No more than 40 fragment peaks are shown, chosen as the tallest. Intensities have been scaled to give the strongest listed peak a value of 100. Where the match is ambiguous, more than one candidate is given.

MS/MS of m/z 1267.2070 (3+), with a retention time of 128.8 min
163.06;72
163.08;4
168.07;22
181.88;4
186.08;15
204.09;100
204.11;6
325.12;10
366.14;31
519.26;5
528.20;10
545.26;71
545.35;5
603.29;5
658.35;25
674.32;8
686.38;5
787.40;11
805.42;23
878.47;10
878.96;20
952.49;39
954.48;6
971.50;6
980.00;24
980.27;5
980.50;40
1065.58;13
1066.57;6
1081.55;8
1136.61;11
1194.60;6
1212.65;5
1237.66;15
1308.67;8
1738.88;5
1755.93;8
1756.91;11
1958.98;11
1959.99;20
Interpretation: YLGNATAIFFLPDEGK plus an N-glycan near 2044 Da; its composition is open [fairly confident, 90%]
Peak annotations: 168.07 ox HexNAc-2H2O | 186.08 ox HexNAc-H2O | 204.09 ox HexNAc | 366.14 ox HexHexNAc | 519.26 b5 | 528.20 ox Hex2HexNAc | 545.26 y5 | 658.35 y6 | 674.32 b7-NH3 | 787.40 b8-NH3 | 805.42 y7 | 878.47 Y0++ | 878.96 Y0++ isotope | 952.49 y8 | 980.00 Y1++ | 980.50 Y1++ isotope | 1081.55 b10-NH3 | 1136.61 y10 | 1237.66 y11 | 1755.93 Y0 | 1958.98 Y1 | 1959.99 Y1 isotope

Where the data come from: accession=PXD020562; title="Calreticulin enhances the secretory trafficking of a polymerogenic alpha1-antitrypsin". The sample was prepared from Homo sapiens. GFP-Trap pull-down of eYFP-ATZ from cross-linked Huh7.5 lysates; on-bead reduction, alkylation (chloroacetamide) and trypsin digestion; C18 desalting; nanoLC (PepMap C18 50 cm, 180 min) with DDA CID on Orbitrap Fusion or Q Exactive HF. Conditions of this sample: strain: Huh7.5; material: hepatoma cells; treatment: transfected with eYFP-ATZ; extract: GFP-Trap pull-down of eYFP-ATZ. Digestion protease: trypsin. Fragment ions were generated by HCD.